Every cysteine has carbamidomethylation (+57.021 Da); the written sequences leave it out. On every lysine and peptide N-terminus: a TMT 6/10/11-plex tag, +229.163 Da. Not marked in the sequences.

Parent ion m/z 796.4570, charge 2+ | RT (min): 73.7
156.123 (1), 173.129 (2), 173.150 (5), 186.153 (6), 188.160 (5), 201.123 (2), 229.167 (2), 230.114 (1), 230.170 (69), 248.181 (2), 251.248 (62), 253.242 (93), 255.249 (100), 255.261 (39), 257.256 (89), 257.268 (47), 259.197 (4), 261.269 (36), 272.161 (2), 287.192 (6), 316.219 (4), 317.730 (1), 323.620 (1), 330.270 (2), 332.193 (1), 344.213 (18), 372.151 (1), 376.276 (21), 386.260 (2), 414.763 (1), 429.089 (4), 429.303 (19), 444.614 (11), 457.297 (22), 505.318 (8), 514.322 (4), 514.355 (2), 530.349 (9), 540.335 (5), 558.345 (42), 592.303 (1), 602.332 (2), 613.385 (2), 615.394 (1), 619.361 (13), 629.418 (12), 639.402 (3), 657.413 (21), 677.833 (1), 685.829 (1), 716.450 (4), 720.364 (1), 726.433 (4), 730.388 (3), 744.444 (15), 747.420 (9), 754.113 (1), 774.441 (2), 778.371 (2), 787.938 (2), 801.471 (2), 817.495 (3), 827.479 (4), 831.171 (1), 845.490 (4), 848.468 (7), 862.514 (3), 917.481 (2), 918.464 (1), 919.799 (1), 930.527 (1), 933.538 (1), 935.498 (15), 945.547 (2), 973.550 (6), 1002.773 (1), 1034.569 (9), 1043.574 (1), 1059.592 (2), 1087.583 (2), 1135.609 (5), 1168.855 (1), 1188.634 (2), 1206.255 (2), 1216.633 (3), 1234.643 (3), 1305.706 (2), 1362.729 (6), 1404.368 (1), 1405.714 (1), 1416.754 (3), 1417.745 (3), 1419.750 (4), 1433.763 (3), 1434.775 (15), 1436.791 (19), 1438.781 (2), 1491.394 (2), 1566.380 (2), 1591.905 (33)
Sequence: GGLTVSTQNEK (prob. 99%)
Elemental formula: C62[13C]8H120N16[15N]2O23
Mass error: +0.7 ppm
Backbone bonds with an ion: 10 of 10
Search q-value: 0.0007
Protein: Ependymin-like (A0A3Q2CNJ9)
Species: Cyprinodon variegatus
Precursor neutral mass: 1590.899 Da
Cleavage: one end was not made by the enzyme
Order taken from the database: none
Matched peaks: 230.170 is whole tag, 558.345 is b4, 1591.905 is precursor, 457.297 is b3, 376.276 is y1, 657.413 is b5, 429.303 is a3, 344.213 is b2, 935.498 is y6, 744.444 is b6, 619.361 is y3, 629.418 is a5, 530.349 is a4, 1034.569 is y7, 747.420 is y4, 505.318 is y2, 848.468 is y5, 287.192 is b1, 973.550 is b8, 1135.609 is y8, 540.335 is b4-18, 316.219 is a2, 259.197 is a1, 726.433 is b6-18, 827.479 is b7-18, 845.490 is b7, 716.450 is a6, 817.495 is a7, 1216.633 is b10, 730.388 is y4-17, 639.402 is b5-18, 1087.583 is b9, 602.332 is y3-17, 1188.634 is a10, 787.938 is precursor-17^2, 917.481 is y6-18, 1059.592 is a9, 272.161 is internal-GLT, 372.151 is internal-QNE, 918.464 is y6-17

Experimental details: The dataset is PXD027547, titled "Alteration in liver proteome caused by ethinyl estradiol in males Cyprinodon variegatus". Species of origin: Cyprinodon variegatus. The sample: run type: fraction series; material: liver; sex: male; TMT mix: 5 ethinyl estradiol 100 ng/L pools and 5 solvent control (DMSO) pools; time: 7 days exposure. Cleaved with trypsin. Instrument | LTQ Orbitrap Elite.